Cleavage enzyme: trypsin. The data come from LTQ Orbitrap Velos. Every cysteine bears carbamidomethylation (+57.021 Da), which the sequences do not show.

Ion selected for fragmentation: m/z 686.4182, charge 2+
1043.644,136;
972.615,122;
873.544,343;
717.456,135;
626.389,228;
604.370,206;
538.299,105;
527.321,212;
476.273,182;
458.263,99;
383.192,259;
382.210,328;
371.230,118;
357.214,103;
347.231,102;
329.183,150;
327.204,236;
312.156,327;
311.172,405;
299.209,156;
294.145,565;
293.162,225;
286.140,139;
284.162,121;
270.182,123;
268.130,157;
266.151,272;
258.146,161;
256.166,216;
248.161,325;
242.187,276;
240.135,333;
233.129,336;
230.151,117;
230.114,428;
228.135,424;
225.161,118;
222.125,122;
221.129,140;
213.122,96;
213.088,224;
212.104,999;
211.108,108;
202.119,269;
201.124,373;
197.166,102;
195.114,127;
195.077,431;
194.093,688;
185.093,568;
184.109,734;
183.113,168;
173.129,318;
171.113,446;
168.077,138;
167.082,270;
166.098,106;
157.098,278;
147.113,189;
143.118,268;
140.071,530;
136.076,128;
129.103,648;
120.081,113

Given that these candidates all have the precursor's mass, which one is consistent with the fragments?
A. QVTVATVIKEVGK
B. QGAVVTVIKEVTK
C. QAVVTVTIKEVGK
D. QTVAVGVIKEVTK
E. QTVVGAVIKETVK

Best fit: D
Match counts for b and y ions: 5 for A, 6 for B, 2 for C, 11 for D and 8 for E.

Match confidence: 0.99
Fragment annotation:
| m/z | ion |
|---|---|
| 147.113 | y(1) |
| 248.161 | y(2) |
| 347.231 | y(3) |
| 476.273 | y(4) |
| 604.370 | y(5) |
| 717.456 | y(6) |
| 873.544 | y(8) |
| 972.615 | y(9) |
| 1043.644 | y(10) |
| 230.114 | b(2) |
| 329.183 | b(3) |
| 129.103 | y(1)-H2O |
| 230.151 | y(2)-H2O |
| 458.263 | y(4)-H2O |
| 212.104 | b(2)-H2O |
| 213.088 | b(2)-NH3 |
| 311.172 | b(3)-H2O |
| 312.156 | b(3)-NH3 |
| 382.210 | b(4)-H2O |
| 383.192 | b(4)-NH3 |
| 538.299 | b(6)-H2O |
| 202.119 | a(2) |
| 228.135 | internal-AVG |
| 256.166 | internal-VGV |
| 270.182 | internal-VAV |
| 327.204 | internal-VAVG |
| 357.214 | internal-KEV |
| 371.230 | internal-IKE |